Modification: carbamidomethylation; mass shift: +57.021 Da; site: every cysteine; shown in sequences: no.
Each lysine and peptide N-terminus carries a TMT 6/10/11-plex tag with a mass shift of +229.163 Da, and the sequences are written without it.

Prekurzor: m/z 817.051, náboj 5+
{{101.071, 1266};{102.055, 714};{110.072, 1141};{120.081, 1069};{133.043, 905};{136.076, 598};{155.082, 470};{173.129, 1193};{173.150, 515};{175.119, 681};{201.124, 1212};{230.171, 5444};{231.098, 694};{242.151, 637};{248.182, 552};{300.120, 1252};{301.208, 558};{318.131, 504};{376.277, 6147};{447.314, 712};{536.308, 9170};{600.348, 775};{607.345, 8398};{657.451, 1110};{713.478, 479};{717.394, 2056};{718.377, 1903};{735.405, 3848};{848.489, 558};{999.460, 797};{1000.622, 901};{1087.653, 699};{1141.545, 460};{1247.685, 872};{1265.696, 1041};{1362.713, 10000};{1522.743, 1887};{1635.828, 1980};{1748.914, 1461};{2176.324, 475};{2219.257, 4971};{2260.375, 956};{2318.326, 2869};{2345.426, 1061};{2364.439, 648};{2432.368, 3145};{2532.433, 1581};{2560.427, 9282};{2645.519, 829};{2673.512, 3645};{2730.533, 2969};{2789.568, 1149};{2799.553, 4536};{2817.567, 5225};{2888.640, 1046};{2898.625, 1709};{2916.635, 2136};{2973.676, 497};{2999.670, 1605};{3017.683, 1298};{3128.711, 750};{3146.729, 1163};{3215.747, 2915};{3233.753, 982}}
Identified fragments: y_1 = 376.28, y_2 = 536.31, y_3 = 607.35, y_4 = 735.41, y_5 = 848.49, b_1 = 301.21, b_5 = 1000.62, b_6 = 1087.65, b_7 = 1247.69, b_8 = 1362.71, b_9 = 1522.74, b_10 = 1635.83, b_11 = 1748.91, b_13 = 2219.26, b_14 = 2318.33, b_15 = 2432.37, b_16 = 2560.43, b_17 = 2673.51, b_18 = 2730.53, b_19 = 2817.57, b_20 = 2916.64, b_21 = 3017.68, b_22 = 3146.73, b_23 = 3233.75, y_4-18 = 717.39, y_4-17 = 718.38, b_19-18 = 2799.55, b_20-18 = 2898.63, b_21-18 = 2999.67, b_22-18 = 3128.71, b_23-18 = 3215.75, a_16 = 2532.43, a_17 = 2645.52, a_19 = 2789.57, a_20 = 2888.64, int. VT-28 = 173.13, int. VT = 201.12, int. TE = 231.10, int. QI = 242.15, int. TES-18 = 300.12, int. TES = 318.13, immonium Q = 101.07, immonium E = 102.06, immonium C(cam) = 133.04, tag ion = 230.17
Sequence: AVNEKSCN(+0.98)CLLLKVNQIGSVTESLQACK
Estimated confidence: almost certain, 99%
Elemental formula: C163[13C]16H306N42[15N]4O54S3
Theoretical neutral mass: 4080.2193 Da
Taxon: Homo sapiens
Neutral mass: 4080.219 Da

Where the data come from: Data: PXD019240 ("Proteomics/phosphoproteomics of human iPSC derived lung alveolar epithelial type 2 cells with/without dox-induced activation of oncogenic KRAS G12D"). The specimen is from Homo sapiens. Experimental condition: strain: iPSC line with NKX2-1 GFP and SFTPC tdTomato reporters; material: iPSC-derived alveolar epithelial type 2 cells; genotype: doxycycline-inducible KRAS G12D in AAVS1; extract: whole proteome; tmt mix: doxycycline vs vehicle. Protease: trypsin. Tandem mass spectra were obtained on Q Exactive HF-X. Charge deconvolution was applied to those fragments whose charge was readable.